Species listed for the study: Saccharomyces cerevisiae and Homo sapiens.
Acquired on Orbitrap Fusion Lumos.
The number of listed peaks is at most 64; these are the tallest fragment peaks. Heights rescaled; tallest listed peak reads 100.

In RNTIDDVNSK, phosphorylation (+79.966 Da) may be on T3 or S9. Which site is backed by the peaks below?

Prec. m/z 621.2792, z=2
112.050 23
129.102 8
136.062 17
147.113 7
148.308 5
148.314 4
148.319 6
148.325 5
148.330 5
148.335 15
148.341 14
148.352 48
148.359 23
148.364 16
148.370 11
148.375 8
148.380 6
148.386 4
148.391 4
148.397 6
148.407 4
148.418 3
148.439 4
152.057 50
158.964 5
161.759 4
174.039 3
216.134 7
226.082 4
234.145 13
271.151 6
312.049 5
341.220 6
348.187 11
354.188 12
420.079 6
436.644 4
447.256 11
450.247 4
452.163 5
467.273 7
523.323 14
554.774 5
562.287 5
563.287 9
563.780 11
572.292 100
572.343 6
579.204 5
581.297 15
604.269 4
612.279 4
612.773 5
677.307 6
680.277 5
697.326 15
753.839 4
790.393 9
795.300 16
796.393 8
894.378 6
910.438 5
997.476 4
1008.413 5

Ion evidence (y2 at 234.145, y3 at 348.187 and b6 at 795.300) fits T3, not S9. Site assignment: T3 (RNT[Phospho]IDDVNSK).

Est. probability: 99%
Ions assigned:
- parent-H3PO4^2, 572.292
- b6, 795.300
- b6-H3PO4, 697.326
- y2, 234.145
- b3-H3PO4, 354.188
- y3, 348.187
- y4, 447.256
- y7, 790.393
- y1-H2O, 129.102
- b7-H3PO4, 796.393
- b4-H3PO4, 467.273
- y1, 147.113
- y2-H2O, 216.134
- y6, 677.307
- b2, 271.151
- b7, 894.378
- y5, 562.287
- b8, 1008.413
- b5, 680.277
- b3, 452.163
- b8-H3PO4, 910.438
- parent-H2O^2 iso1, 612.773
- parent-H2O^2, 612.279
- b9-H3PO4, 997.476